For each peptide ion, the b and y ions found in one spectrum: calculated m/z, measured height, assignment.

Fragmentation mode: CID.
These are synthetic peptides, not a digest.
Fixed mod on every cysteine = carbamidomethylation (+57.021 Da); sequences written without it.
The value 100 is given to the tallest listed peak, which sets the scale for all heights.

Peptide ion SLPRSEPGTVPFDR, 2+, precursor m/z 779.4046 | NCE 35
```
- 437.214	2 [y3]
- 454.277	7 [b4]
- 534.267	25 [y4]
- 541.309	5 [b5]
- 630.820	1 [y11^2]
- 633.336	5 [y5]
- 670.352	76 [b6]
- 679.347	17 [y12^2]
- 734.383	4 [y6]
- 735.889	5 [y13^2]
- 791.405	3 [y7]
- 824.426	5 [b8]
- 888.457	100 [y8]
- 925.474	7 [b9]
- 1017.500	6 [y9]
- 1024.542	40 [b10]
- 1104.532	22 [y10]
- 1268.663	2 [b12]
- 1383.690	65 [b13]
```

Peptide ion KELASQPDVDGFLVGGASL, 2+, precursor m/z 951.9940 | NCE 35
```
- 290.171	1 [y3]
- 371.229	4 [b3]
- 404.214	15 [y5]
- 442.266	8 [b4]
- 484.756	2 [b9^2]
- 503.282	14 [y6]
- 529.298	13 [b5]
- 542.269	3 [b10^2]
- 570.780	1 [b11^2]
- 616.366	15 [y7]
- 644.314	2 [b12^2]
- 657.357	73 [b6]
- 700.856	4 [b13^2]
- 750.391	12 [b14^2]
- 754.409	4 [b7]
- 763.435	8 [y8]
- 778.901	7 [b15^2]
- 807.412	15 [b16^2]
- 820.456	30 [y9]
- 842.931	39 [b17^2]
- 869.436	12 [b8]
- 886.447	75 [b18^2]
- 935.483	22 [y10]
- 968.505	22 [b9]
- 1034.552	7 [y11]
- 1083.532	31 [b10]
- 1140.553	7 [b11]
- 1149.579	4 [y12]
- 1246.631	100 [y13]
- 1287.622	20 [b12]
- 1374.690	6 [y14]
- 1400.706	32 [b13]
- 1461.722	11 [y15]
- 1499.774	74 [b14]
- 1532.759	5 [y16]
- 1556.796	8 [b15]
- 1613.817	3 [b16]
- 1645.843	2 [y17]
```

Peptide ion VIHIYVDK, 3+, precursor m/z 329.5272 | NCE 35
```
- 147.113	5 [y1]
- 213.160	2 [b2]
- 262.140	6 [y2]
- 313.687	5 [b5^2]
- 319.181	8 [y5^2]
- 350.219	11 [b3]
- 361.208	12 [y3]
- 363.221	2 [b6^2]
- 387.711	36 [y6^2]
- 420.734	4 [b7^2]
- 444.253	100 [y7^2]
- 463.303	2 [b4]
- 524.271	7 [y4]
- 626.366	3 [b5]
- 637.356	6 [y5]
```

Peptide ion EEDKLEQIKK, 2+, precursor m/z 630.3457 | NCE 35
```
- 259.092	5 [b2]
- 275.208	12 [y2]
- 374.119	5 [b3]
- 388.292	5 [y3]
- 443.790	92 [y7^2]
- 501.303	100 [y8^2]
- 502.214	30 [b4]
- 516.350	35 [y4]
- 557.293	67 [b9^2]
- 565.824	55 [y9^2]
- 615.298	5 [b5]
- 645.393	35 [y5]
- 744.341	8 [b6]
- 758.477	48 [y6]
- 872.400	10 [b7]
- 886.572	30 [y7]
- 985.484	48 [b8]
- 1001.599	12 [y8]
- 1113.579	52 [b9]
```